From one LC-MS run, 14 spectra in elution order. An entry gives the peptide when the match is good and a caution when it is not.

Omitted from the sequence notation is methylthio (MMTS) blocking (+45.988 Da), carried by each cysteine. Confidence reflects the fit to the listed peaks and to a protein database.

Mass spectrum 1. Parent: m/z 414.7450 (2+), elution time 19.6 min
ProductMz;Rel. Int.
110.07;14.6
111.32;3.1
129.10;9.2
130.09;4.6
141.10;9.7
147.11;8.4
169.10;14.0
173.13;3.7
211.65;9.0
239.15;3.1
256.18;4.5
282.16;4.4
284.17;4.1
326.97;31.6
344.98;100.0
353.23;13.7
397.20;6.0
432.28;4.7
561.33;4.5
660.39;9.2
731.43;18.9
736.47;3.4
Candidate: PAVEVSVK
Assignment confidence: very strong
Mods: none
Calculated monoisotopic mass: 827.4753 Da
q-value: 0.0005
What each peak is: 731.43: y7; 169.10: b2; 141.10: a2; 660.39: y6; 129.10: y1-H2O; 147.11: y1; 397.20: b4; 432.28: y4; 130.09: y1-NH3; 561.33: y5

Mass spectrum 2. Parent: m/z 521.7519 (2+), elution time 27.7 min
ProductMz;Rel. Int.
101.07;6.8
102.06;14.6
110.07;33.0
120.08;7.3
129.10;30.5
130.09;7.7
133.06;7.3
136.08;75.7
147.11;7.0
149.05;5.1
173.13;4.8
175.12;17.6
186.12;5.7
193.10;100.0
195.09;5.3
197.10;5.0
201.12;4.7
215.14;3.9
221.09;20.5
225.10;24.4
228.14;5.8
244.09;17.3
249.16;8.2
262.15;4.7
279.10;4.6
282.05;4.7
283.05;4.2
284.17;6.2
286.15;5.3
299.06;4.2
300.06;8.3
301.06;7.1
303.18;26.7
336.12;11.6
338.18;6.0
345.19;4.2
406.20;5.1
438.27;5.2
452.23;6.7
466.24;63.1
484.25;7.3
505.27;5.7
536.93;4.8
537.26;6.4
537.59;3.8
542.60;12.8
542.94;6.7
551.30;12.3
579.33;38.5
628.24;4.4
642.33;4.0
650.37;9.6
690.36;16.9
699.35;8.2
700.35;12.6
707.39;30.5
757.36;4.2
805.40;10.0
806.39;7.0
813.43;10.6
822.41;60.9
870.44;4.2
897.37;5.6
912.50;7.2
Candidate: GYDQLYGAR
Assignment confidence: very strong
Mods: none
Calculated monoisotopic mass: 1041.4880 Da
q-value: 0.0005
What each peak is: 193.10: a2; 136.08: immonium Y; 466.24: y4; 822.41: y7; 579.33: y5; 707.39: y6; 303.18: y3; 221.09: b2; 175.12: y1; 244.09: internal DQ; 690.36: y6-NH3; 336.12: b3; 101.07: immonium Q; 286.15: y3-NH3; 279.10: internal YD

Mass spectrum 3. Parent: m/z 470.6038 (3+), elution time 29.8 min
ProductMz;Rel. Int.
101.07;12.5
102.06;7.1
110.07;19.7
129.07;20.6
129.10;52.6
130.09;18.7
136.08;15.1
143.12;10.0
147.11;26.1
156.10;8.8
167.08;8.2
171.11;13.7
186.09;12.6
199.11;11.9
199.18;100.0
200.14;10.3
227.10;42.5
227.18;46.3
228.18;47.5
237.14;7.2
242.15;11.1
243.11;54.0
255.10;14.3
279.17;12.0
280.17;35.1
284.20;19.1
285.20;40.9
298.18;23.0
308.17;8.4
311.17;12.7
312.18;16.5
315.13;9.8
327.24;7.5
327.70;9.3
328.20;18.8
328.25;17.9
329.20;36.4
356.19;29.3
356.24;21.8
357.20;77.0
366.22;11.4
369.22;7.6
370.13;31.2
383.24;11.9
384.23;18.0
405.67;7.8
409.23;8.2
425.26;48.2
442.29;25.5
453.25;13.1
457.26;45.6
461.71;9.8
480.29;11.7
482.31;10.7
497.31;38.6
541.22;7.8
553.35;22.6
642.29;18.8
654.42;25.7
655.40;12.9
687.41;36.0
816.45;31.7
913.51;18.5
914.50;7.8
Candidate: KAPSLPEGQEIIK
Assignment confidence: very strong
Mods: none
Calculated monoisotopic mass: 1408.7926 Da
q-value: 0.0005
What each peak is: 129.10: y1-H2O; 457.26: y8^2; 497.31: b5; 687.41: y6; 816.45: y7; 147.11: y1; 130.09: y1-NH3; 913.51: y8; 384.23: b4; 101.07: immonium Q; 480.29: b5-NH3; 366.22: b4-H2O; 200.14: b2; 102.06: immonium E

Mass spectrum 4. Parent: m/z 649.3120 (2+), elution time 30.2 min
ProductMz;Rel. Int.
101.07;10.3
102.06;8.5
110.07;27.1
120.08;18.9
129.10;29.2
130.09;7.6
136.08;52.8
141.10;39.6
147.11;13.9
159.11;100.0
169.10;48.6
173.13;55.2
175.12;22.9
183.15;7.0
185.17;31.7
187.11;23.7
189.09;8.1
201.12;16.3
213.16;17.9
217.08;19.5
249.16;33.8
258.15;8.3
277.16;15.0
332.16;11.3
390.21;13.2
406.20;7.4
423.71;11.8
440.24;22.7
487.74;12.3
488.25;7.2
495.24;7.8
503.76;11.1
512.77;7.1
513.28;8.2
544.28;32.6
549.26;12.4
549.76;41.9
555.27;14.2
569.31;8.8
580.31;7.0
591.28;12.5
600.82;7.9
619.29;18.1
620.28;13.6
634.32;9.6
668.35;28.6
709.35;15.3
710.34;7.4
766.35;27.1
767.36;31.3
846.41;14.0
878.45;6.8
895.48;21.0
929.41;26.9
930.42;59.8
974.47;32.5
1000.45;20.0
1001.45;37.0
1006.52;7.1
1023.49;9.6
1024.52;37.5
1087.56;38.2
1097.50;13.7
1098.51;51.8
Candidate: TVPAYFNDSQR
Assignment confidence: very strong
Mods: none
Calculated monoisotopic mass: 1296.6099 Da
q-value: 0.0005
Specificity: one end was not made by the enzyme
What each peak is: 173.13: a2; 136.08: immonium Y; 766.35: y6; 929.41: y7; 175.12: y1; 1000.45: y8; 120.08: immonium F; 619.29: y5; 201.12: b2; 1097.50: y9; 390.21: y3; 549.26: y9^2; 332.16: internal PAY; 101.07: immonium Q

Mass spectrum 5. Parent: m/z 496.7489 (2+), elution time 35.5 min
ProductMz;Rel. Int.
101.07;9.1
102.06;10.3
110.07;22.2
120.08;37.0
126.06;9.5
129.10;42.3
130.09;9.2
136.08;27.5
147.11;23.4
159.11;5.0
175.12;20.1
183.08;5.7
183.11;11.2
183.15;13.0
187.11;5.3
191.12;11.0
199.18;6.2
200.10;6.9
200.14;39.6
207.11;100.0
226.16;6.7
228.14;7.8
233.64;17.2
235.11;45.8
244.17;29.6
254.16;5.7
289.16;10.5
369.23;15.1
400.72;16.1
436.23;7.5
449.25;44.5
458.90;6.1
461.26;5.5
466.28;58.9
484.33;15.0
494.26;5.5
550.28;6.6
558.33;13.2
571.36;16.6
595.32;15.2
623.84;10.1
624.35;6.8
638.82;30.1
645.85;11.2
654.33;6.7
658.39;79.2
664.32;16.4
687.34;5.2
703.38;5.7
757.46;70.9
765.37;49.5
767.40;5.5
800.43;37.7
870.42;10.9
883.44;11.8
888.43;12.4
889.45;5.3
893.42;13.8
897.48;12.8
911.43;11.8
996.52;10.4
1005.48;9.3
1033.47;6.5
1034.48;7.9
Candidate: NLTNNFGGR
Assignment confidence: strong
Mods: none
Calculated monoisotopic mass: 991.4835 Da
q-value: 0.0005
Specificity: one end was not made by the enzyme
What each peak is: 765.37: y7; 200.14: a2; 120.08: immonium F; 175.12: y1; 664.32: y6; 289.16: y3; 228.14: b2; 436.23: y4; 550.28: y5

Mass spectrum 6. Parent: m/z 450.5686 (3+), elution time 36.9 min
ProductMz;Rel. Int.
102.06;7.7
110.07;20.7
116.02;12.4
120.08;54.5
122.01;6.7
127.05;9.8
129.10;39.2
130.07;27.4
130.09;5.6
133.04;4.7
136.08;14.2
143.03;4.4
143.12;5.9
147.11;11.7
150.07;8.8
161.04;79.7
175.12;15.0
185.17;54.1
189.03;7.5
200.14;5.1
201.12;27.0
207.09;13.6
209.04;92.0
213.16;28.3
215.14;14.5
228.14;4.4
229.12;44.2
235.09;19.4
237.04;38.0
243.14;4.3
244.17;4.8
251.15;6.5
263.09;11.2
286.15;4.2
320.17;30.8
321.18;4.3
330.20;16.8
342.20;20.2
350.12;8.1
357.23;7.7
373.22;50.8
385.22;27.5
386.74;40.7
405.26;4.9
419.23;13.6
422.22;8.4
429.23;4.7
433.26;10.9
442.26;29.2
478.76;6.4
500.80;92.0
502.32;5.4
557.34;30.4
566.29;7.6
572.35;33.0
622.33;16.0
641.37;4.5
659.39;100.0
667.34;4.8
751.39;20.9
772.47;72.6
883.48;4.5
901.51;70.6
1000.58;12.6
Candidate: SCIVELSAKPTR
Assignment confidence: very strong
Mods: only the fixed ones
Calculated monoisotopic mass: 1348.6843 Da
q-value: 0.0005
Specificity: one end was not made by the enzyme
What each peak is: 659.39: y6; 209.04: a2; 500.80: y9^2; 772.47: y7; 901.51: y8; 185.17: internal IV-CO; 373.22: y3; 229.12: internal VE; 386.74: y7^2; 237.04: b2; 572.35: y5; 557.34: y10^2; 442.26: y8-H2O^2; 213.16: internal IV; 201.12: internal LS; 342.20: internal IVE; 235.09: internal CI-CO; 330.20: y6^2; 175.12: y1; 215.14: internal EL-CO; 1000.58: y9; 263.09: internal CI; 350.12: b3; 102.06: immonium E; 200.14: internal AK; 641.37: y6-H2O; 243.14: internal EL

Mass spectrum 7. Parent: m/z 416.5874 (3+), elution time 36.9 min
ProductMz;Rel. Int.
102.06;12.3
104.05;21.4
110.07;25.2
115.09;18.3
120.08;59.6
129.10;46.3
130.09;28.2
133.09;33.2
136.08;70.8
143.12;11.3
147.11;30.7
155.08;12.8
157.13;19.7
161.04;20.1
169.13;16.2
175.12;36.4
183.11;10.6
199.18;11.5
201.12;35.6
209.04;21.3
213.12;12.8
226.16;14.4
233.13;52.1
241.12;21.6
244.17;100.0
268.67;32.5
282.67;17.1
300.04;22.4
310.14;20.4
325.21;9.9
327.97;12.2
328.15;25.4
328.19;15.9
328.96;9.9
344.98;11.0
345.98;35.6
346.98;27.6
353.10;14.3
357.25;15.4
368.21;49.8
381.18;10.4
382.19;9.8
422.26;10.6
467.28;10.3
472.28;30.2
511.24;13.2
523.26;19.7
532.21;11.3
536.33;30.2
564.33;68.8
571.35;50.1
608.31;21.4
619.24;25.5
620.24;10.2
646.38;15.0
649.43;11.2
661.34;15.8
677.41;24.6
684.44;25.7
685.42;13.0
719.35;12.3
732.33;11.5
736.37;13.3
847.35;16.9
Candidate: GRPGPVLVDLPK
Assignment confidence: very strong
Mods: none
Calculated monoisotopic mass: 1246.7398 Da
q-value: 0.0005
Specificity: one end was not made by the enzyme
What each peak is: 244.17: y2; 564.33: b6; 233.13: b5^2; 571.35: y5; 368.21: b4; 129.10: y1-H2O; 147.11: y1; 472.28: y4; 536.33: a6; 130.09: y1-NH3; 684.44: y6; 677.41: b7; 282.67: b6^2; 357.25: y3; 226.16: y2-H2O

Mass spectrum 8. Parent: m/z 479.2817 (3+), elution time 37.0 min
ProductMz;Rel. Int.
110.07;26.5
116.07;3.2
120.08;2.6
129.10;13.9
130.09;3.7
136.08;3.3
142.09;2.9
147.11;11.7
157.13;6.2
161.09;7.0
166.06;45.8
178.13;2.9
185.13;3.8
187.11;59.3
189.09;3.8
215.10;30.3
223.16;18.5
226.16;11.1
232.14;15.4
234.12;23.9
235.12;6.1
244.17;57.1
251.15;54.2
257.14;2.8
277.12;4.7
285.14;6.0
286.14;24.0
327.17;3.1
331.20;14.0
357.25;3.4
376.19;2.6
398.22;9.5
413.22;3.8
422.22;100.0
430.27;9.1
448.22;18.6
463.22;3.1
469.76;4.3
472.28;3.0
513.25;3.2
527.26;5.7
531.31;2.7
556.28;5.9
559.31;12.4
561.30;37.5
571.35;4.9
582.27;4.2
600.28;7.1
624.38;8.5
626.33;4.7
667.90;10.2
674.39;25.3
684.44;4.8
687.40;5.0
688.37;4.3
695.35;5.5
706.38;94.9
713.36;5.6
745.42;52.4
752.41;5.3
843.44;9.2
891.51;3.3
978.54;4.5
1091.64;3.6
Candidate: TSGRPGPVLVDLPK
Assignment confidence: strong
Mods: none
Calculated monoisotopic mass: 1434.8195 Da
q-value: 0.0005
Specificity: one end was not made by the enzyme
What each peak is: 244.17: y2; 129.10: y1-H2O; 147.11: y1; 226.16: y2-H2O; 667.90: y13^2; 624.38: y12^2; 161.09: a2; 556.28: b6; 752.41: b8; 571.35: y5; 684.44: y6; 189.09: b2; 130.09: y1-NH3; 357.25: y3; 327.17: b7^2; 472.28: y4

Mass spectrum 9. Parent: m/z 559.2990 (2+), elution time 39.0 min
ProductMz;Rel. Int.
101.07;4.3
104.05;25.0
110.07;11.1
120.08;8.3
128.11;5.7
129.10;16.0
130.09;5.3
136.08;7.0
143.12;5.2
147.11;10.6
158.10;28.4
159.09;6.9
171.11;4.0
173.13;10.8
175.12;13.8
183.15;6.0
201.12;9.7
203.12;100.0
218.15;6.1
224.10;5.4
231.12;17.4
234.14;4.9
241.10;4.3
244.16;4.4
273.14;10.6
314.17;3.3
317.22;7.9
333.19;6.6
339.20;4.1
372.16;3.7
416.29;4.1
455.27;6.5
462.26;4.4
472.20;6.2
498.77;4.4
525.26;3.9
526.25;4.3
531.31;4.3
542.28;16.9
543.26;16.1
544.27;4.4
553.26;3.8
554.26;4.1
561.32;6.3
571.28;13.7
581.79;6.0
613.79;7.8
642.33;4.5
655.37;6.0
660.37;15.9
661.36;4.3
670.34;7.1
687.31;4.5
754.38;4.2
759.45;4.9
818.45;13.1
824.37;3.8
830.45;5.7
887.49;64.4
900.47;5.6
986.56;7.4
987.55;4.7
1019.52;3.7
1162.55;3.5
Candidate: MVGGIEDVVAK
Assignment confidence: very strong
Mods: none
Calculated monoisotopic mass: 1116.5849 Da
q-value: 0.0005
Specificity: one end was not made by the enzyme
What each peak is: 203.12: a2; 887.49: y9; 104.05: immonium M; 231.12: b2; 129.10: y1-H2O; 147.11: y1; 201.12: y2-NH3; 317.22: y3; 986.56: y10; 218.15: y2; 830.45: y8; 130.09: y1-NH3; 143.12: internal GI-CO; 531.31: y5; 416.29: y4; 171.11: internal GI; 314.17: internal DVV

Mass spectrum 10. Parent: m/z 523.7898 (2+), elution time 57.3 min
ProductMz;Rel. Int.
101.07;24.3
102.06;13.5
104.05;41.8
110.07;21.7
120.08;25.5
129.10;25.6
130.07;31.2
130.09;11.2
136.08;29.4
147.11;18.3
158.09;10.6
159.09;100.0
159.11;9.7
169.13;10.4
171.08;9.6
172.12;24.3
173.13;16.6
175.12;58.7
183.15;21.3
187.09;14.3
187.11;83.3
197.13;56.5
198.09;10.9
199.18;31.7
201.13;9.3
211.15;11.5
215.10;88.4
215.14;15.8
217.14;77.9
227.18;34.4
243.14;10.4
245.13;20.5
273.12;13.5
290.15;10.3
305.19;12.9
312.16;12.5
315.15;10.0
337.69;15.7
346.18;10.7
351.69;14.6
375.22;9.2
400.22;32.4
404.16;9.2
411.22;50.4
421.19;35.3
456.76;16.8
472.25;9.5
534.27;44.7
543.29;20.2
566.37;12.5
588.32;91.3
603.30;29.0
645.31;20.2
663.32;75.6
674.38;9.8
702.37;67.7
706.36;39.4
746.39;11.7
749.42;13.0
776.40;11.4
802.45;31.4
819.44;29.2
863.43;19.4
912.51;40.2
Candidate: MLTIPWSAK
Assignment confidence: weak
What each peak is: 159.09: immonium W; 588.32: y5; 217.14: a2; 104.05: immonium M; 802.45: y7; 129.10: y1-H2O; 245.13: b2; 147.11: y1; 305.19: y3; 130.09: y1-NH3; 346.18: b3; 201.13: y2-NH3

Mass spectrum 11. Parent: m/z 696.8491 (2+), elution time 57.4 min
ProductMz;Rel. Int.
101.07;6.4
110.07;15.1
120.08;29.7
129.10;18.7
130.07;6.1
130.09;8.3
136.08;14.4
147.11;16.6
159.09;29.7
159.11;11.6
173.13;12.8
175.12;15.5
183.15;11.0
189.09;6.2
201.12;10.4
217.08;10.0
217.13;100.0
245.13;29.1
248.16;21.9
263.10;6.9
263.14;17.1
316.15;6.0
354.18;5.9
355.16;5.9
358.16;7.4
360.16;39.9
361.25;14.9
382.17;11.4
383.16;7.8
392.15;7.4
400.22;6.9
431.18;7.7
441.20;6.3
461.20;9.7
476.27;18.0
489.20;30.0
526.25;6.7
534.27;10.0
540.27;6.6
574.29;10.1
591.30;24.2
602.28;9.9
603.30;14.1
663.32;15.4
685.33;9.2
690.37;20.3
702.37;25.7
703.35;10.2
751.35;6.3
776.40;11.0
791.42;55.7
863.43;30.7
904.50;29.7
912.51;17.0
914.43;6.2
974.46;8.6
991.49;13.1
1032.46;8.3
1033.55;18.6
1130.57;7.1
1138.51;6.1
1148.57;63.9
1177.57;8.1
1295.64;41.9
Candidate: PFDELTVDDLTK
Assignment confidence: very strong
Mods: none
Calculated monoisotopic mass: 1391.6820 Da
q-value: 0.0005
What each peak is: 217.13: a2; 1148.57: y10; 791.42: y7; 1295.64: y11; 360.16: b3; 489.20: b4; 120.08: immonium F; 904.50: y8; 245.13: b2; 591.30: y5; 248.16: y2; 690.37: y6; 129.10: y1-H2O; 1033.55: y9; 476.27: y4; 147.11: y1; 361.25: y3; 173.13: internal TV-CO; 201.12: internal TV; 574.29: a5; 602.28: b5; 461.20: a4; 685.33: b6-H2O; 130.09: y1-NH3; 1032.46: b9; 431.18: internal TVDD; 358.16: internal DEL; 392.15: internal FDE; 1130.57: y10-H2O; 263.10: internal FD; 316.15: internal TVD

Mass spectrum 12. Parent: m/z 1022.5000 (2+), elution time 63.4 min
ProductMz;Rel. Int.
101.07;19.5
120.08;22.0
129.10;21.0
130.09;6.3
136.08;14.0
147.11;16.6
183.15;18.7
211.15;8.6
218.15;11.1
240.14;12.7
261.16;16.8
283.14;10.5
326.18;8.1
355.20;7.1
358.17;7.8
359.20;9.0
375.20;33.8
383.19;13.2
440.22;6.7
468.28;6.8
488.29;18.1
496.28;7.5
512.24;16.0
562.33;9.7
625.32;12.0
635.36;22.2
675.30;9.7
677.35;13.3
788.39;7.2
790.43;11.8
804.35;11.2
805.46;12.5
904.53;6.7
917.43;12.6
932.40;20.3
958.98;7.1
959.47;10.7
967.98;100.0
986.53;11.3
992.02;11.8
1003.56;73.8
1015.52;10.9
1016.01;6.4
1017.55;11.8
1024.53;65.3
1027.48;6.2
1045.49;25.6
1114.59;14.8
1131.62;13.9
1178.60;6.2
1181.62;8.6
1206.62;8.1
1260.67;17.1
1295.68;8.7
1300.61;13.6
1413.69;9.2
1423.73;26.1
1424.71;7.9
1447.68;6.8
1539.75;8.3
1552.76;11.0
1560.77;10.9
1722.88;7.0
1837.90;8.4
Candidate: GSLTFDENYNLLDTSGVAK
Assignment confidence: strong
Mods: none
Calculated monoisotopic mass: 2042.9797 Da
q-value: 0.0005
Specificity: one end was not made by the enzyme
What each peak is: 1423.73: y13; 120.08: immonium F; 129.10: y1-H2O; 147.11: y1; 136.08: immonium Y; 677.35: y7; 240.14: b3-H2O; 1017.55: y10; 790.43: y8; 218.15: y2; 562.33: y6; 359.20: b4; 130.09: y1-NH3

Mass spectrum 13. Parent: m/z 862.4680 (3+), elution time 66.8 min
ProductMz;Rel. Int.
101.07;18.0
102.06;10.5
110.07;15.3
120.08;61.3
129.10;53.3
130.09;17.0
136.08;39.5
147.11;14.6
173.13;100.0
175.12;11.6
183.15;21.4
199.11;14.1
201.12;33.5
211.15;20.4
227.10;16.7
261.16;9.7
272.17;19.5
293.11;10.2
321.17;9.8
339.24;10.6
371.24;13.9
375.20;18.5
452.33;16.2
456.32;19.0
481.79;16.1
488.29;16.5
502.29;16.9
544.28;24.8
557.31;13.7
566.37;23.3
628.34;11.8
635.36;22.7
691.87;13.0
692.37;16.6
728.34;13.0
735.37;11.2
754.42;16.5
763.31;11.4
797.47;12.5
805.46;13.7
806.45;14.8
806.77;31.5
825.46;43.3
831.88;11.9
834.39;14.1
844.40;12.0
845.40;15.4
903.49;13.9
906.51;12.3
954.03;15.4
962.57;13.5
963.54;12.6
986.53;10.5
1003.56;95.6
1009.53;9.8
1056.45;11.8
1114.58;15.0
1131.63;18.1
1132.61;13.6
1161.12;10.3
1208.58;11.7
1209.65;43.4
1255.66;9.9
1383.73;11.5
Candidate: TVPIKLPNGLEYEQPTGLFINNK
Assignment confidence: strong
Mods: none
Calculated monoisotopic mass: 2584.3901 Da
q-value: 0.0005
Specificity: one end was not made by the enzyme
What each peak is: 173.13: a2; 1003.56: y9; 120.08: immonium F; 129.10: y1-H2O; 136.08: immonium Y; 201.12: b2; 635.36: y5; 183.15: internal PI-CO; 211.15: internal PI; 375.20: y3; 1131.63: y10; 101.07: immonium Q; 130.09: y1-NH3; 502.29: y9^2; 488.29: y4; 452.33: internal PIKL; 147.11: y1; 199.11: internal PT; 805.46: y7; 557.31: y10-H2O^2; 906.51: y8; 339.24: internal PIK; 986.53: y9-NH3; 102.06: immonium E; 293.11: internal EY; 261.16: y2

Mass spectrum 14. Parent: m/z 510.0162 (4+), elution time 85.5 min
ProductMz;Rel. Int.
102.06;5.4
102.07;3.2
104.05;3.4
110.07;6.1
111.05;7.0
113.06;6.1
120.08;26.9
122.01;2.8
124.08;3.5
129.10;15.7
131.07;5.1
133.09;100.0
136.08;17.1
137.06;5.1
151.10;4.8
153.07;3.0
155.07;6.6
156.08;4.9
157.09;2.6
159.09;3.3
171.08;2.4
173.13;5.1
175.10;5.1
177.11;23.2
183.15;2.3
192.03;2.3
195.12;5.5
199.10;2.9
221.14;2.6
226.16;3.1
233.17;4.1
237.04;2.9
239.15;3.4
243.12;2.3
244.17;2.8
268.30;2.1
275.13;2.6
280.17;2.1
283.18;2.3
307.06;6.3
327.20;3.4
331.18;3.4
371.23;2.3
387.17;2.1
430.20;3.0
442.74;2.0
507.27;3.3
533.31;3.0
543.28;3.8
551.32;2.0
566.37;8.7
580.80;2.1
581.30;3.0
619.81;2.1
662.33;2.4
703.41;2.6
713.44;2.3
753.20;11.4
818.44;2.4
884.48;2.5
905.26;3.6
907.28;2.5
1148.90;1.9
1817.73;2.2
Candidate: ISLLGTEYFEDLLLHHH
Assignment confidence: strong
Mods: none
Calculated monoisotopic mass: 2036.0367 Da
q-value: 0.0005
Specificity: one end was not made by the enzyme
What each peak is: 120.08: immonium F; 136.08: immonium Y; 110.07: immonium H; 102.06: immonium E; 173.13: a2; 156.08: y1; 543.28: y4; 507.27: y8^2; 430.20: y3; 581.30: y9^2+i; 275.13: y2-H2O; 884.48: y7; 662.33: y10^2; 371.23: internal SLLG; 580.80: y9^2; 442.74: y7^2

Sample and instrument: Species of origin: Saccharomyces cerevisiae. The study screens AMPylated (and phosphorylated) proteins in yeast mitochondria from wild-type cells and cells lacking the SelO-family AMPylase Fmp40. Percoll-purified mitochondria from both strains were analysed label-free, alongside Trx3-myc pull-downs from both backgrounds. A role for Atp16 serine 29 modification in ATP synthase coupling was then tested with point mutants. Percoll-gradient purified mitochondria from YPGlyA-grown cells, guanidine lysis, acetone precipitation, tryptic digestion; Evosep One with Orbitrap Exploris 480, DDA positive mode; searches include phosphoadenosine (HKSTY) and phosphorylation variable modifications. The sample: material: mitochondria; method: Orbitrap Exploris 480, DDA positive mode. The peptides result from digestion with trypsin.